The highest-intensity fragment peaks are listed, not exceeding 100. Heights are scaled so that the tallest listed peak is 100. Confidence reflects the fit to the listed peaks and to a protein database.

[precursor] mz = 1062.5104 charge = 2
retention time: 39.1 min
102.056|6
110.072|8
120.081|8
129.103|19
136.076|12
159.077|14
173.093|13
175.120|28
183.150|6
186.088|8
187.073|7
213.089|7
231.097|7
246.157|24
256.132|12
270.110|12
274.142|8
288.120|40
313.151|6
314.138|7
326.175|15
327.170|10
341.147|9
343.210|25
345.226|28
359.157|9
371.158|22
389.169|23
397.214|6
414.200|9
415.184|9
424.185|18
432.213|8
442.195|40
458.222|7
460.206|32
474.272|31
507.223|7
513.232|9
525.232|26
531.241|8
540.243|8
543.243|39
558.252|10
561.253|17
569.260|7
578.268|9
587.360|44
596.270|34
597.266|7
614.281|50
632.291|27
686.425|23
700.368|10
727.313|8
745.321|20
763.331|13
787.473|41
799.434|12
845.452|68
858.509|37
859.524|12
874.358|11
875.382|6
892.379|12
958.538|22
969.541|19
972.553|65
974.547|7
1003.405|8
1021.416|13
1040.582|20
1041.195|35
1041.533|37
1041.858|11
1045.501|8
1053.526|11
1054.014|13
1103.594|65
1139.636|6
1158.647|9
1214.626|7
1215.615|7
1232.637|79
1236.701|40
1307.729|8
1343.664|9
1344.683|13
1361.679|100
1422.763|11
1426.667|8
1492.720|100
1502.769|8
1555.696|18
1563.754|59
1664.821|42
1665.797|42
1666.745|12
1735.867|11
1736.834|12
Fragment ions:
mz,ion
102.06,E immonium
159.08,b(2)
173.09,int(TA)
175.12,y(1)
186.09,int(NA)
187.07,int(GE)
213.09,int(ET-H2O)
231.10,int(ET)
246.16,y(2)
256.13,int(TAT-H2O)
270.11,b(3)-H2O
274.14,int(TAT)
288.12,b(3)
345.23,y(3)
359.16,int(GETA)
371.16,b(4)-H2O
389.17,b(4)
432.21,a(5)
442.20,b(5)-H2O
460.21,b(5)
474.27,y(4)
543.24,b(6)-H2O
561.25,b(6)
587.36,y(5)
614.28,b(7)-H2O
632.29,b(7)
686.43,y(6)
745.32,b(8)-H2O
763.33,b(8)
787.47,y(7)
858.51,y(8)
874.36,b(9)-H2O
892.38,b(9)
972.55,y(9)
1003.41,b(10)-H2O
1021.42,b(10)
1103.59,y(10)
1214.63,y(11)-H2O
1215.62,y(11)-NH3
1232.64,y(11)
1343.66,y(12)-H2O
1361.68,y(12)
1492.72,y(13)
1563.75,y(14)
1664.82,y(15)
Match: TGETATAMEEMNATVLEVAR (confident, 99%)
Mods: none; Chemical formula: C86H146N24O34S2; Monoisotopic mass: 2122.9875 Da; Explained intensity: 61%; Observed mass: 2123.006 Da

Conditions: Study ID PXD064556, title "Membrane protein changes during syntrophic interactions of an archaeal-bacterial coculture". The study covers Nitratidesulfovibrio vulgaris str. Hildenborough and Methanococcus maripaludis S2. Sample conditions: material: whole cells; medium: CCMA medium, anaerobic, 37 °C; time: stationary phase. enzyme=trypsin. Instrument: Orbitrap Exploris 480, HCD.